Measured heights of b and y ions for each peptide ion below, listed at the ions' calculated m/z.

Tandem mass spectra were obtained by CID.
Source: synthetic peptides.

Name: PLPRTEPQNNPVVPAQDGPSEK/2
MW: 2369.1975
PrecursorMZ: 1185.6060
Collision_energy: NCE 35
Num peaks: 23
460.240 20 y4
464.298 10 b4
517.262 400 y5
632.289 50 y6
694.388 120 b6
760.347 20 y7
831.384 20 y8
919.500 20 b8
928.437 999 y9
1027.505 130 y10
1033.542 40 b9
1126.574 10 y11
1137.080 20 y21²⁺
1147.585 150 b10
1223.627 110 y12
1337.670 20 y13
1343.707 120 b12
1442.775 749 b13
1610.865 20 b15
1676.824 60 y16
1738.923 20 b16
1853.950 180 b17
1910.972 10 b18

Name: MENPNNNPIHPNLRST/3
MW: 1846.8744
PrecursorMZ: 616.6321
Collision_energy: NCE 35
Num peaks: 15
261.090 90 b2
375.133 80 b3
412.722 30 y7²⁺
517.791 80 y9²⁺
574.812 60 y10²⁺
581.259 20 b10²⁺
631.834 40 y11²⁺
687.378 60 y6
688.855 50 y12²⁺
737.381 999 y13²⁺
794.403 589 y14²⁺
814.315 20 b7
824.437 20 y7
858.924 90 y15²⁺
864.915 190 b15²⁺

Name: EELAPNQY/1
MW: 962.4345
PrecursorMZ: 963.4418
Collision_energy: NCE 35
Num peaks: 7
310.140 20 y2
424.183 20 y3
521.235 999 y4
592.273 170 y5
654.309 30 b6
705.357 80 y6
782.368 160 b7

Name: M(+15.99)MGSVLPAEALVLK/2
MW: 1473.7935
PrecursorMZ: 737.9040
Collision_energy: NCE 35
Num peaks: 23
260.197 20 y2
279.083 110 b2
336.105 80 b3
359.265 20 y3
423.137 70 b4
472.349 20 y4
477.305 20 y9²⁺
522.205 130 b5
543.386 40 y5
635.289 290 b6
664.386 10 y13²⁺
672.429 20 y6
840.519 999 y8
932.422 10 b9
953.603 739 y9
1003.459 20 b10
1052.671 220 y10
1116.543 20 b11
1139.703 110 y11
1196.725 210 y12
1215.611 30 b12
1327.765 10 y13
1328.695 20 b13

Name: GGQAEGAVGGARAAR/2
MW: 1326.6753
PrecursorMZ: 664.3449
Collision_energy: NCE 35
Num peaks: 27
243.109 70 b3
246.156 20 y2
314.146 50 b4
317.193 80 y3
329.691 20 y7²⁺
379.225 30 y8²⁺
414.744 40 y9²⁺
443.188 999 b5
500.210 10 b6
507.776 80 y11²⁺
541.771 30 b13²⁺
543.294 100 y12²⁺
544.331 20 y5
571.247 50 b7
601.353 60 y6
607.323 60 y13²⁺
635.834 50 y14²⁺
658.374 60 y7
670.315 10 b8
757.443 50 y8
828.480 20 y9
885.501 80 y10
1011.497 80 b12
1014.544 30 y11
1082.534 30 b13
1085.581 20 y12
1153.571 240 b14

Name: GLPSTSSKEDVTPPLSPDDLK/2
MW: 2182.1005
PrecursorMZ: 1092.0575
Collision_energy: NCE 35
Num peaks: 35
375.224 30 y3
490.251 10 y4
587.304 130 y5
630.309 20 b7
674.336 190 y6
758.404 20 b8
777.406 10 y14²⁺
787.420 20 y7
798.909 20 b16²⁺
820.923 10 y15²⁺
864.439 20 y16²⁺
884.472 90 y8
887.447 70 b9
904.949 20 b18²⁺
914.962 30 y17²⁺
958.478 10 y18²⁺
962.463 30 b19²⁺
981.525 999 y9
1002.474 160 b10
1007.005 460 y19²⁺
1019.005 40 b20²⁺
1082.573 240 y10
1101.542 80 b11
1181.641 110 y11
1202.590 509 b12
1296.668 80 y12
1299.643 30 b13
1425.711 90 y13
1509.780 130 b15
1553.806 30 y14
1596.812 130 b16
1640.838 50 y15
1727.870 20 y16
1808.891 40 b18
1923.918 100 b19

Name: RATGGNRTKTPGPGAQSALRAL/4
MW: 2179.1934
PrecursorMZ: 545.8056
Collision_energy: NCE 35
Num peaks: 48
314.846 10 b9³⁺
315.700 10 y6²⁺
357.194 30 b7²⁺
359.240 80 y3
379.730 40 y7²⁺
380.879 20 b11³⁺
399.886 40 b12³⁺
407.718 20 b8²⁺
415.248 20 y8²⁺
432.237 60 b13³⁺
443.236 30 b5
451.244 80 b14³⁺
456.265 20 y14³⁺
471.765 50 b9²⁺
472.324 220 y4
474.924 290 b15³⁺
489.947 90 y15³⁺
492.285 120 y10²⁺
517.610 999 b16³⁺
520.796 80 y11²⁺
522.289 100 b10²⁺
557.279 30 b6
569.322 70 y12²⁺
570.299 170 b18³⁺
570.815 50 b11²⁺
579.995 20 y17³⁺
599.003 20 y18³⁺
599.326 260 b12²⁺
607.994 80 b19³⁺
618.010 20 y19³⁺
619.846 40 y13²⁺
630.393 589 y6
647.852 130 b13²⁺
651.692 60 y20³⁺
660.028 60 b20³⁺
675.371 40 y21³⁺
676.363 100 b14²⁺
683.894 130 y14²⁺
711.882 300 b15²⁺
713.380 100 b7
734.418 30 y15²⁺
758.452 190 y7
775.911 70 b16²⁺
812.468 10 y16²⁺
814.428 10 b8
829.489 60 y8
869.490 40 y17²⁺
886.510 50 y9

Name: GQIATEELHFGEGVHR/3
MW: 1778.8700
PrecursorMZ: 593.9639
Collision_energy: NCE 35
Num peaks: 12
186.087 90 b2
299.171 70 b3
370.208 30 b4
468.268 10 y4
469.733 20 y8²⁺
471.256 10 b5
526.275 70 y9²⁺
655.318 90 y11²⁺
705.842 350 y12²⁺
741.360 999 y13²⁺
797.902 919 y14²⁺
803.386 10 b15²⁺

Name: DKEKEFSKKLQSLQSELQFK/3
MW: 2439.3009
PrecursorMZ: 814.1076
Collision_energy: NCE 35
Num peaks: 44
244.129 44 b2
294.181 133 y2
315.658 22 b5²⁺
373.172 289 b3
389.193 44 b6²⁺
422.240 111 y3
440.232 22 y7²⁺
496.756 89 b8²⁺
501.267 133 b4
535.324 333 y4
540.290 44 y9²⁺
560.803 111 b9²⁺
604.320 44 y10²⁺
617.346 311 b10²⁺
630.309 178 b5
660.862 67 y11²⁺
664.366 155 y5
681.375 555 b11²⁺
724.891 466 b12²⁺
751.398 777 y6
777.378 333 b6
781.433 932 b13²⁺
788.956 111 y13²⁺
832.473 89 y14²⁺
845.462 400 b14²⁺
864.410 111 b7
879.457 444 y7
888.978 222 b15²⁺
906.007 644 y15²⁺
953.499 577 b16²⁺
970.528 999 y16²⁺
992.505 511 b8
1010.042 266 b17²⁺
1034.575 999 y17²⁺
1074.071 888 b18²⁺
1079.573 733 y9
1099.097 688 y18²⁺
1120.600 111 b9
1147.605 666 b19²⁺
1207.632 333 y10
1233.684 22 b10
1320.716 266 y11
1361.742 22 b11
1448.774 44 b12

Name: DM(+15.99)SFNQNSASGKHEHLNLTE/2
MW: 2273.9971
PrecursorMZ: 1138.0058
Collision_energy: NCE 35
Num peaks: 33
476.235 16 y4
589.319 32 y5
611.213 16 b5
726.378 129 y6
739.272 32 b6
832.903 32 y15²⁺
843.850 64 b15²⁺
853.315 32 b7
855.421 48 y7
889.924 97 y16²⁺
900.392 177 b16²⁺
940.346 32 b8
957.413 193 b17²⁺
963.459 97 y17²⁺
992.480 210 y8
1006.975 210 y18²⁺
1011.384 48 b9
1013.955 354 b18²⁺
1064.479 370 b19²⁺
1080.492 999 y19²⁺
1098.416 242 b10
1120.575 338 y9
1155.437 16 b11
1177.596 81 y10
1264.628 129 y11
1283.532 16 b12
1335.665 81 y12
1422.697 97 y13
1536.740 81 y14
1549.634 81 b14
1686.693 64 b15
1778.842 16 y16
1799.777 16 b16

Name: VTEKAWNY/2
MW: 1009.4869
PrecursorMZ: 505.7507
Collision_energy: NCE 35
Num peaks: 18
182.081 369 y1
201.123 155 b2
296.124 285 y2
330.166 24 b3
341.171 12 y5²⁺
358.192 48 b6²⁺
405.693 250 y6²⁺
415.214 999 b7²⁺
456.217 71 y7²⁺
458.261 48 b4
482.203 59 y3
529.298 71 b5
553.241 36 y4
681.336 48 y5
715.377 523 b6
810.378 452 y6
829.420 654 b7
911.426 71 y7